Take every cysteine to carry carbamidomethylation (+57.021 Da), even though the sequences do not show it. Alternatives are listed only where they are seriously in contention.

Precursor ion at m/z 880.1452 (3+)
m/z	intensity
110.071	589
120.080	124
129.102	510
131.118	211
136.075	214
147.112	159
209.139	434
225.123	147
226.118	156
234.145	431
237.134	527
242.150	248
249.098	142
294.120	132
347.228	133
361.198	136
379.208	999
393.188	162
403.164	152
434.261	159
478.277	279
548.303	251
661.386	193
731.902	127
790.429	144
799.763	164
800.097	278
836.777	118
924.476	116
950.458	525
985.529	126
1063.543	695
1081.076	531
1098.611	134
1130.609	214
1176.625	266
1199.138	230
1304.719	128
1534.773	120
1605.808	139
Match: IQHVSLINKADDKIICEINSLSK (near certain, 99%)
Modifications: only the fixed ones | Chemical formula: C114H196N32O37S | Monoisotopic mass: 2637.4160 Da | Precursor error: -0.8 ppm | Share of listed intensity explained: 86% | Observed mass: 2637.414 Da | Stretches of unproven order: I1-Q2, S5-I7, N8-K9
Marked peaks: 110.07 H immonium | 129.10 y1-H2O | 147.11 y1 | 209.14 int HV-CO | 225.12 b2-NH3 | 234.15 y2 | 237.13 int HV | 242.15 b2 | 347.23 y3 | 361.20 b3-H2O | 379.21 b3 | 403.16 int ICE | 434.26 y4 | 478.28 b4 | 548.30 y5 | 661.39 y6 | 731.90 b13++ | 790.43 y7 | 799.76 y21+++ | 800.10 y21+++ iso1 | 924.48 y16++ | 950.46 y8 | 1063.54 y9 | 1081.08 y19++ | 1130.61 y20++ | 1176.63 y10 | 1199.14 y21++ | 1304.72 y11 | 1534.77 y13 | 1605.81 y14

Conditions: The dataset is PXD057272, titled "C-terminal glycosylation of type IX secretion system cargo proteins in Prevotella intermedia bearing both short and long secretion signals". Taxonomy: Prevotella intermedia ATCC 25611 = DSM 20706. Experimental condition: strain: ATCC 25611; medium: brain-heart infusion and tryptic soy broth with hemin, vitamin K and cysteine; time: 24 h growth. The enzyme used for digestion was trypsin. Instrument: Orbitrap Fusion Lumos.